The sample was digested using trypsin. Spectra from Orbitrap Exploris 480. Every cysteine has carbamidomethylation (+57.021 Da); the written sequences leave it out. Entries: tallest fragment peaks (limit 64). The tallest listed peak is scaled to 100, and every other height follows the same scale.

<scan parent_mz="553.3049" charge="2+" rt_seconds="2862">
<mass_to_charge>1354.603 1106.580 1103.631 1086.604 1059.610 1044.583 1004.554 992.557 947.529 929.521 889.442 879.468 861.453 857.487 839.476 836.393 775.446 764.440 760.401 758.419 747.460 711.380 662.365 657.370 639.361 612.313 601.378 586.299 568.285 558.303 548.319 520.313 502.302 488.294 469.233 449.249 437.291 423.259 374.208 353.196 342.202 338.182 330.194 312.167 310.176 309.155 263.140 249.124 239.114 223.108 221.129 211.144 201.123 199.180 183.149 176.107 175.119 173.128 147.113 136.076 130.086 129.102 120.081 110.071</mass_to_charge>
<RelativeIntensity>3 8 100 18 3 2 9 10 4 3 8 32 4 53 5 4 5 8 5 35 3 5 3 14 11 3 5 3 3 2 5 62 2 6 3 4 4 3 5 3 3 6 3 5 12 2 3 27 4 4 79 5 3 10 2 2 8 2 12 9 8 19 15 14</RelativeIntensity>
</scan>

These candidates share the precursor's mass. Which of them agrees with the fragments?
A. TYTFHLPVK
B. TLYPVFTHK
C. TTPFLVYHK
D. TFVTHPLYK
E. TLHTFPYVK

D, that is, TFVTHPLYK.

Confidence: 99%
Fragment matches: y1 (147.113), y2 (310.176), y3 (423.259), y4 (520.313), y5 (657.370), y6 (758.419), y7 (857.487), y8 (1004.554), b2 (249.124), b5 (586.299), y1-H2O (129.102), y1-NH3 (130.086), y4-H2O (502.302), y7-H2O (839.476), b5-H2O (568.285), a2 (221.129), a5 (558.303), int. VT-CO (173.128), int. PL-CO (183.149), int. VT (201.123), int. PL (211.144), int. TH (239.114), int. VTH (338.182), int. PLY (374.208), int. THPL (449.249), Imm-H (110.071), Imm-F (120.081), Imm-Y (136.076)